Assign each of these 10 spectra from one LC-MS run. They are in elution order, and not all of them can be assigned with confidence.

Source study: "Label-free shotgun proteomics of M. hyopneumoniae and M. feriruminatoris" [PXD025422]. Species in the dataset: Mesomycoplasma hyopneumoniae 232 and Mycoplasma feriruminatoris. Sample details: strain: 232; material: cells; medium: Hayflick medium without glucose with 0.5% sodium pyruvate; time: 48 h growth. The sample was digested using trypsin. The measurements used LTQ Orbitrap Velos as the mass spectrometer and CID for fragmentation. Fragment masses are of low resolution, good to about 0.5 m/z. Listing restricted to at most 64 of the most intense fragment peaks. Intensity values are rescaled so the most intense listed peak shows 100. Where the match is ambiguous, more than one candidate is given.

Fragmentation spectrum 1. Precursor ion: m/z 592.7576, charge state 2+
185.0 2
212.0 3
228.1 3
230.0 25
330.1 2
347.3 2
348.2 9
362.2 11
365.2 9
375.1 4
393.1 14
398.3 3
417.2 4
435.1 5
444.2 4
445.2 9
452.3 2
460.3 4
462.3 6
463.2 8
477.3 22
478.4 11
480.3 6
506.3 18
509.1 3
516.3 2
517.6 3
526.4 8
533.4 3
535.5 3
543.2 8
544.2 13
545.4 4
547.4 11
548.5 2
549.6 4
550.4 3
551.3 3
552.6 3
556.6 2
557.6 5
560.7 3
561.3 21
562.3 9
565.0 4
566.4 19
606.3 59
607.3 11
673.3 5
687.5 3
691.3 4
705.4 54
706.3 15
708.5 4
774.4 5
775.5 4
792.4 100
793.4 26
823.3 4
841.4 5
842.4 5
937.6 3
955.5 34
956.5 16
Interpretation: N[Deamidated]NYSVEDSQK
Posterior probability: 0.50
Next best: NN[Deamidated]YSVEDSQK 0.45
Protein's organism: Mesomycoplasma hyopneumoniae
Annotated peaks (top candidate): b2-H2O (212.0); b2 (230.0); y3 (362.2); a3 (365.2); b3-H2O (375.1); b3 (393.1); a4 (452.3); y4-NH3 (460.3); b4-H2O (462.3); b4-NH3 (463.2); y4 (477.3); b4 (480.3); b5-H2O (561.3); y5 (606.3); y5 isotope (607.3); b6-NH3 (691.3); y6 (705.4); y6 isotope (706.3); b6 (708.5); y7-H2O (774.4); y7 (792.4); y7 isotope (793.4); b7 (823.3); y8-H2O (937.6); y8 (955.5); y8 isotope (956.5)

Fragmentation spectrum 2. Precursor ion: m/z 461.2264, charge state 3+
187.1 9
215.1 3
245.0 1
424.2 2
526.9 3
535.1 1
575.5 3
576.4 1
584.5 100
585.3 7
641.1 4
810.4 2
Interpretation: TIDEIFDHTYK
Posterior probability: 0.90
Next best: none close
PTMs: none
Elemental formula: C63H92N14O21
Calculated monoisotopic mass: 1380.6561 Da
Error: +0.9 ppm
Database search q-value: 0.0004
Protein's organism: Mesomycoplasma hyopneumoniae
Cleavage: one end was not made by the enzyme
Residues whose order the peaks leave open: E4-I5, F6-K11
Annotated peaks: a2 (187.1); b2 (215.1); y8++ (526.9); y9-H2O++ (575.5); y9++ (584.5); y10++ (641.1); y6 (810.4)

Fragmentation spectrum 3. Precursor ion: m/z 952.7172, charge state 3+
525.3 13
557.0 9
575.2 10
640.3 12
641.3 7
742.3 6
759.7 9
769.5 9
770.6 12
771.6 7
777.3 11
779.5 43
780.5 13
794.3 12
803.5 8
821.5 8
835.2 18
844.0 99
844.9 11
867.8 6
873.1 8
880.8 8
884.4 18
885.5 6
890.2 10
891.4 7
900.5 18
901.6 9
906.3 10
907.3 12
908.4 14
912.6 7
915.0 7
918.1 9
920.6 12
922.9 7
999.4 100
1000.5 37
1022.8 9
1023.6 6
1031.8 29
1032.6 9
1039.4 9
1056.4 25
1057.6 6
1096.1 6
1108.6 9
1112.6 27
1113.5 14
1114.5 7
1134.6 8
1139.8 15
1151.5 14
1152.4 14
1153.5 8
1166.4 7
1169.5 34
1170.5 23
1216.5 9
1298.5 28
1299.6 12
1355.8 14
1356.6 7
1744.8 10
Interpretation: SNFDNSEFDIESNDEIDDEDTNYK isolated at M+1
Posterior probability: 0.90
Next best: none close
PTMs: none
Elemental formula: C118H167N29O54
Calculated monoisotopic mass: 2854.1213 Da
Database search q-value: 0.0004
Protein's organism: Mesomycoplasma hyopneumoniae
Residues whose order the peaks leave open: S1-N5, F8-D9, S12-E15, D18-E19, N22-K24
Annotated peaks: y4 (525.3); y9++ (557.0); y5 (640.3); b7-NH3 (777.3); y13++ (779.5); b7 (794.3); y14++ (844.0); y7 (884.4); y7 isotope (885.5); y15++ (900.5); y8 (999.4); y8 isotope (1000.5); y17++ (1031.8); b9-NH3 (1039.4); b9 (1056.4); b9 isotope (1057.6); y18++ (1096.1); b19++ (1108.6); y9 (1112.6); y9 isotope (1113.5); y19++ (1139.8); b10-H2O (1151.5); b10-NH3 (1152.4); b10-NH3 isotope (1153.5); b10 (1169.5); b10 isotope (1170.5); b21++ (1216.5); b11 (1298.5); b11 isotope (1299.6)

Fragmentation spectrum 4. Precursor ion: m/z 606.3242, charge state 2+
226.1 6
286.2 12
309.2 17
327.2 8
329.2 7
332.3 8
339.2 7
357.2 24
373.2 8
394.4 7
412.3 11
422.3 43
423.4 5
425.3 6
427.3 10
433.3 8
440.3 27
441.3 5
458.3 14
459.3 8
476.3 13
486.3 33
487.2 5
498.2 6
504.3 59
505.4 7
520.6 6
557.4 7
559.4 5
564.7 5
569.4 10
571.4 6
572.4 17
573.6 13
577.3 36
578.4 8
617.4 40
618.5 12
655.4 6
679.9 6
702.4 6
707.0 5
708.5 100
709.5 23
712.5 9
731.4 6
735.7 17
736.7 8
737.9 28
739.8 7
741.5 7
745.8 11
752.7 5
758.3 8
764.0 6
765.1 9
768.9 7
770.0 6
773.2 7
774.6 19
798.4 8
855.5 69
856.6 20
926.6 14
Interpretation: GDLAFIPAGTIH
Posterior probability: 0.99
Next best: none close
PTMs: none
Elemental formula: C56H86N14O16
Calculated monoisotopic mass: 1210.6346 Da
Error: -0.6 ppm
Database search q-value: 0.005
Protein's organism: Mesomycoplasma hyopneumoniae
Cleavage: one end was not made by the enzyme
Residues whose order the peaks leave open: G1-L3, P7-A8, G9-H12
Annotated peaks: b3 (286.2); a4 (329.2); b4-H2O (339.2); b4 (357.2); y4 (427.3); a5 (476.3); b5-H2O (486.3); b5-H2O isotope (487.2); b5 (504.3); b5 isotope (505.4); b6 (617.4); b6 isotope (618.5); y7 (708.5); y7 isotope (709.5); y8 (855.5); y8 isotope (856.6); y9 (926.6)

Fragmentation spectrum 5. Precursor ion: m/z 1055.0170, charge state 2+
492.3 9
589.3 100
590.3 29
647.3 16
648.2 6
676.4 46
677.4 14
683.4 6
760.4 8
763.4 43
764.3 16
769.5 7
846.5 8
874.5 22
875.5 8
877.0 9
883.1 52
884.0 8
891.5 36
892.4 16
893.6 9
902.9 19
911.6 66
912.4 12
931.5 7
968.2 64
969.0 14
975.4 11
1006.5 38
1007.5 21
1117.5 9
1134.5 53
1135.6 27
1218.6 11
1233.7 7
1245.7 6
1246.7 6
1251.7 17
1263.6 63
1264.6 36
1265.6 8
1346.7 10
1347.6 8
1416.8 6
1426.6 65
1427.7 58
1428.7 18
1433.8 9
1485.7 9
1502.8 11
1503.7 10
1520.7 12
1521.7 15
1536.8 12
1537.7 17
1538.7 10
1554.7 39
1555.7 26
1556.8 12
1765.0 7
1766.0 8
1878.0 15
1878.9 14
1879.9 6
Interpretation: SSLGPIQYEQDQSSPFLGR
Posterior probability: 0.99
Next best: none close
PTMs: none
Elemental formula: C92H141N25O32
Calculated monoisotopic mass: 2108.0174 Da
Error: +0.9 ppm
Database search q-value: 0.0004
Protein's organism: Mesomycoplasma hyopneumoniae
Cleavage: one end was not made by the enzyme
Residues whose order the peaks leave open: P5-I6, F16-L17, G18-R19
Annotated peaks: y4 (492.3); y5 (589.3); y5 isotope (590.3); y6 (676.4); y6 isotope (677.4); b7 (683.4); y7 (763.4); y7 isotope (764.3); b8 (846.5); y15++ (883.1); y8 (891.5); y8 isotope (892.4); y16++ (911.6); y17++ (968.2); b9 (975.4); y9 (1006.5); y9 isotope (1007.5); y10-NH3 (1117.5); y10 (1134.5); y10 isotope (1135.6); b11 (1218.6); y11-H2O (1245.7); y11 (1263.6); y11 isotope (1264.6); b12 (1346.7); b12 isotope (1347.6); y12 (1426.6); y12 isotope (1427.7); b13 (1433.8); b14 (1520.7); b14 isotope (1521.7); y13-NH3 (1537.7); y13-NH3 isotope (1538.7); y13 (1554.7); y13 isotope (1555.7); b17 (1878.0); b17 isotope (1878.9)

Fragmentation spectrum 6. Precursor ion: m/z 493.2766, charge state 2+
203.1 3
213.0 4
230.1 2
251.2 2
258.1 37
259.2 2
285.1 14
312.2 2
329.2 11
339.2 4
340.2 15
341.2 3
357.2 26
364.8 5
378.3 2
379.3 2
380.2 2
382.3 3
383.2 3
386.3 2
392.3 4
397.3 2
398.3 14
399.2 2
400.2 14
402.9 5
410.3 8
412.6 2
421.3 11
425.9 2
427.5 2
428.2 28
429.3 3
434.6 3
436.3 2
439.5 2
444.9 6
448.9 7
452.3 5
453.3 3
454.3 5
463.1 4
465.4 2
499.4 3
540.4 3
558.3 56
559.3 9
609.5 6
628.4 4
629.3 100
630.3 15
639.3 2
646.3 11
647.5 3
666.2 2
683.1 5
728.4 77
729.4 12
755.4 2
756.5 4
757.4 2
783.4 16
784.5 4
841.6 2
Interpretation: SGIVAAFHLA
Posterior probability: 0.99
Next best: none close
PTMs: none
Elemental formula: C46H72N12O12
Calculated monoisotopic mass: 984.5393 Da
Error: -0.6 ppm
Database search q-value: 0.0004
Protein's organism: Mesomycoplasma hyopneumoniae
Cleavage: one end was not made by the enzyme
Residues whose order the peaks leave open: S1-G2, L9-A10
Annotated peaks: y2 (203.1); a3 (230.1); b3 (258.1); a4 (329.2); b4-H2O (339.2); y3 (340.2); b4 (357.2); a5 (400.2); b5-H2O (410.3); y8++ (421.3); b5 (428.2); b5 isotope (429.3); b6 (499.4); y5 (558.3); y5 isotope (559.3); b7-H2O (628.4); y6 (629.3); y6 isotope (630.3); b7 (646.3); y7 (728.4); y7 isotope (729.4); b8 (783.4); b8 isotope (784.5); y8 (841.6)

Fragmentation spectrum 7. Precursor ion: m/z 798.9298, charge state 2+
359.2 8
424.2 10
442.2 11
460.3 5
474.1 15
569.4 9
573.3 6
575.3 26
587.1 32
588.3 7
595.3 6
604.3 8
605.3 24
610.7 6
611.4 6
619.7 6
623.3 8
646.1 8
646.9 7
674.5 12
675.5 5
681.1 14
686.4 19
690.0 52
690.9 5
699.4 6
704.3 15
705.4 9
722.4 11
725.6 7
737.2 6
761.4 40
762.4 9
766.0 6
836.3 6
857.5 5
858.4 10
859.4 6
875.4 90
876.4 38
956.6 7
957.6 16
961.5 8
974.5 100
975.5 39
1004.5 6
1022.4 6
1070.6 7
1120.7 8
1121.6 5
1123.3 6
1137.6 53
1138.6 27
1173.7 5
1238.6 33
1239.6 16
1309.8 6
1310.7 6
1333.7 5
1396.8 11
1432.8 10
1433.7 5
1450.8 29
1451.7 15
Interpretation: SLSATYVNSVTDLVK
Posterior probability: 0.99
Next best: none close
PTMs: none
Elemental formula: C70H117N17O25
Calculated monoisotopic mass: 1595.8407 Da
Error: +2.8 ppm
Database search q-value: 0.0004
Protein's organism: Mesomycoplasma hyopneumoniae
Cleavage: one end was not made by the enzyme
Residues whose order the peaks leave open: S1-L2, D12-V14
Annotated peaks: b5-H2O (442.2); b5 (460.3); y4 (474.1); y10++ (569.4); y5 (575.3); a6 (595.3); b6-H2O (605.3); b6 (623.3); y6 (674.5); y6 isotope (675.5); y13-H2O++ (690.0); b7-H2O (704.3); b7-H2O isotope (705.4); b7 (722.4); y7 (761.4); y7 isotope (762.4); b8 (836.3); y8-H2O (857.5); y8-NH3 (858.4); y8-NH3 isotope (859.4); y8 (875.4); y8 isotope (876.4); y9-H2O (956.6); y9-NH3 (957.6); y9 (974.5); y9 isotope (975.5); b10-H2O (1004.5); b10 (1022.4); y10 (1137.6); y10 isotope (1138.6); y11 (1238.6); y11 isotope (1239.6); y12 (1309.8); b13-H2O (1333.7); y13 (1396.8); b14-H2O (1432.8); b14 (1450.8); b14 isotope (1451.7)

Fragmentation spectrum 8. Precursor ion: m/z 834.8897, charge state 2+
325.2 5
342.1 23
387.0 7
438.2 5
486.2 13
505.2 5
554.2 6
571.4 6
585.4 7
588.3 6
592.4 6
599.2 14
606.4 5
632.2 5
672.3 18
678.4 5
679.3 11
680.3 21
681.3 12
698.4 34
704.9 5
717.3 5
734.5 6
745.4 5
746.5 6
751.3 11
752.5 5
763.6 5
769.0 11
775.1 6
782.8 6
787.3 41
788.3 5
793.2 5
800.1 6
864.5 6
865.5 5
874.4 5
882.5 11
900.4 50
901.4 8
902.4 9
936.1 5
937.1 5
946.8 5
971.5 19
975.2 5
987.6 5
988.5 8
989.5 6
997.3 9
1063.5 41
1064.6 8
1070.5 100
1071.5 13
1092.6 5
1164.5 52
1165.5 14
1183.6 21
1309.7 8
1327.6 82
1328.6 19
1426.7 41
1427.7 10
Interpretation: NQVYTYIDSFYGAK
Posterior probability: 0.90
Next best: none close
PTMs: none
Elemental formula: C78H109N17O24
Calculated monoisotopic mass: 1667.7831 Da
Error: -11.0 ppm
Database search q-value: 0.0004
Protein's organism: Mesomycoplasma hyopneumoniae
Residues whose order the peaks leave open: N1-Q2, S9-F10, Y11-K14
Annotated peaks: b3-NH3 (325.2); b3 (342.1); y4 (438.2); b4 (505.2); b5-H2O (588.3); y6 (672.3); b6-H2O (751.3); y13-H2O++ (769.0); y7 (787.3); y7 isotope (788.3); b7-H2O (864.5); b7 (882.5); y8 (900.4); y8 isotope (901.4); b8 (997.3); y9 (1063.5); y9 isotope (1064.6); y10 (1164.5); y10 isotope (1165.5); y11-H2O (1309.7); y11 (1327.6); y11 isotope (1328.6); y12 (1426.7); y12 isotope (1427.7)

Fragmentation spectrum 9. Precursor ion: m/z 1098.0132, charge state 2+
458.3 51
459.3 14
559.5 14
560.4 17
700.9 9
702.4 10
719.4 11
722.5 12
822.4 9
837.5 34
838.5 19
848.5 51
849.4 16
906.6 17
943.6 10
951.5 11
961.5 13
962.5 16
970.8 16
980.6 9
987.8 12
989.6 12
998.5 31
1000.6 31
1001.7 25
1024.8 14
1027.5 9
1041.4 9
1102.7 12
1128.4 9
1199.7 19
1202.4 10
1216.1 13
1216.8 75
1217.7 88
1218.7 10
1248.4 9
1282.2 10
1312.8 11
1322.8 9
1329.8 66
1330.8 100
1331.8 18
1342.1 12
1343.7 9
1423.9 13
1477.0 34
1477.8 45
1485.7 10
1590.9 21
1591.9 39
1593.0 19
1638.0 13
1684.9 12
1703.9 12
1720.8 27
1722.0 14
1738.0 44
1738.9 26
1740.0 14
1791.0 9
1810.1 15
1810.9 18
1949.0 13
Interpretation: EAANAFN[Deamidated]FLDTYDYTPITK
Posterior probability: 0.85
Next best: EAAN[Deamidated]AFNFLDTYDYTPITK 0.10
PTMs: deamidation on N7
Elemental formula: C101H143N21O34
Calculated monoisotopic mass: 2194.0106 Da
Error: +0.6 ppm
Protein's organism: Mesomycoplasma hyopneumoniae
Residues whose order the peaks leave open: E1-N4, D10-T11, P16-K19
Annotated peaks (top candidate): y4 (458.3); y4 isotope (459.3); y5 (559.5); b7-NH3 (702.4); b7 (719.4); y6 (722.5); y7 (837.5); b8-H2O (848.5); b9-H2O (961.5); b9-NH3 or y16++ (962.5); y8 (1000.6); y8 isotope (1001.7); y18-H2O++ (1024.8); y10-NH3 (1199.7); y10 (1216.8); y11-NH3 (1312.8); y11 (1329.8); y12 (1477.0); y13 (1591.9); y13 isotope (1593.0); b15-NH3 (1720.8); b15 (1738.0); y14 (1738.9); y14 isotope (1740.0); y15 (1810.1); y15 isotope (1810.9)

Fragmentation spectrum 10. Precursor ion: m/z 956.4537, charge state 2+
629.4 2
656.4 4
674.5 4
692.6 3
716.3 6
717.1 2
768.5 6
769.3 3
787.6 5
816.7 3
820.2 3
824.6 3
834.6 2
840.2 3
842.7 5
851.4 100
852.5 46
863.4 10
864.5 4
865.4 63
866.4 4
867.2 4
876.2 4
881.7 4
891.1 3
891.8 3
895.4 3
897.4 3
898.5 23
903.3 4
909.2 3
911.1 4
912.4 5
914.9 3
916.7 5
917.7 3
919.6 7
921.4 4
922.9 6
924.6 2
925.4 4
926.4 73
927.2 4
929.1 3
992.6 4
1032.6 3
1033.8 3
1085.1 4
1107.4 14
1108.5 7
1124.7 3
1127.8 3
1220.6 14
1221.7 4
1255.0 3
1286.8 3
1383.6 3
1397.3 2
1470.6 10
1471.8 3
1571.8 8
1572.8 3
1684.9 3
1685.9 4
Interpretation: NLLTSYIDEFNYEYK
Posterior probability: 0.90
Next best: none close
PTMs: none
Elemental formula: C89H126N18O29
Calculated monoisotopic mass: 1910.8938 Da
Error: -0.5 ppm
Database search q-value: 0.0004
Protein's organism: Mesomycoplasma hyopneumoniae
Cleavage: one end was not made by the enzyme
Residues whose order the peaks leave open: N1-L2, D8-E9, N11-K15
Annotated peaks: b6-H2O (674.5); y5 (716.3); y6 (863.4); y6 isotope (864.5); b9-NH3 (1032.6); y8 (1107.4); y8 isotope (1108.5); y9 (1220.6); y9 isotope (1221.7); y10 (1383.6); y11 (1470.6); y12 (1571.8); y12 isotope (1572.8); y13 (1684.9); y13 isotope (1685.9)